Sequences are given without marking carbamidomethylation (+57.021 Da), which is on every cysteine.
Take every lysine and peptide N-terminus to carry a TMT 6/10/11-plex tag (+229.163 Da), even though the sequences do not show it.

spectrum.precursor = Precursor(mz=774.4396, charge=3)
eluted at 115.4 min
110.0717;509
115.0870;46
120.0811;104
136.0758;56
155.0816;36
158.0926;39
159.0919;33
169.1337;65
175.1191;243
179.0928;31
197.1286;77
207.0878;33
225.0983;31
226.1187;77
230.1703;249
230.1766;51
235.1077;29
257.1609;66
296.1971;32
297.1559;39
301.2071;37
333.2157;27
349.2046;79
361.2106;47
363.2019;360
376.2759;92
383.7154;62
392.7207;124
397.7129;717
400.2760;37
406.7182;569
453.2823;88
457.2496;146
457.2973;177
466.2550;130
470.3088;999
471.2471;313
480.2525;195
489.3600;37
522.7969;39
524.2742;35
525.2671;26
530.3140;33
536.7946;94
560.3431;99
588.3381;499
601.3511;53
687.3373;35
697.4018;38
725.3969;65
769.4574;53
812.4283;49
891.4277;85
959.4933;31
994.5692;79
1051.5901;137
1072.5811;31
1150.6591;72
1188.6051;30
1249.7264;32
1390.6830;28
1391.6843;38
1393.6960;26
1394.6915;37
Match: AVGMHSFLVVGPQALDPVVR
Reliability: 99%
Monoisotopic mass: 2320.2928 Da
Cleavages seen: 14 of 19
Taxon: Homo sapiens
Peak labels:
- y1, 175.1191
- y4, 470.3088
- y7, 769.4574
- y9, 994.5692
- y10, 1051.5901
- y11, 1150.6591
- y12, 1249.7264
- b1, 301.2071
- b2, 400.2760
- b3, 457.2973
- b4, 588.3381
- b5, 725.3969
- b5^2, 363.2019
- b6, 812.4283
- b6^2, 406.7182
- b7, 959.4933
- b7^2, 480.2525
- b8, 1072.5811
- b8^2, 536.7946
- y1-17, 158.0926
- y2-17, 257.1609
- y4-17, 453.2823
- b6-18^2, 397.7129
- b7-18^2, 471.2471
- a4, 560.3431
- a5, 697.4018
- GP internal, 155.0816
- PV-28 internal, 169.1337
- PV internal, 197.1286
- HS-18 internal, 207.0878
- HS internal, 225.0983
- PQ internal, 226.1187
- SF internal, 235.1077
- PVV internal, 296.1971
- PQA internal, 297.1559
- PQALD internal, 525.2671
- imm. H, 110.0717
- imm. F, 120.0811
- tag ion, 230.1703

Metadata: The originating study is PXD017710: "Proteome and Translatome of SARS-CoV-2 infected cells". The sample comes from Homo sapiens. Recorded for this sample: run type: fraction series; material: cells; fraction: 7. Proteolytic enzyme: trypsin. Tandem mass spectra were obtained on Q Exactive HF by means of HCD fragmentation.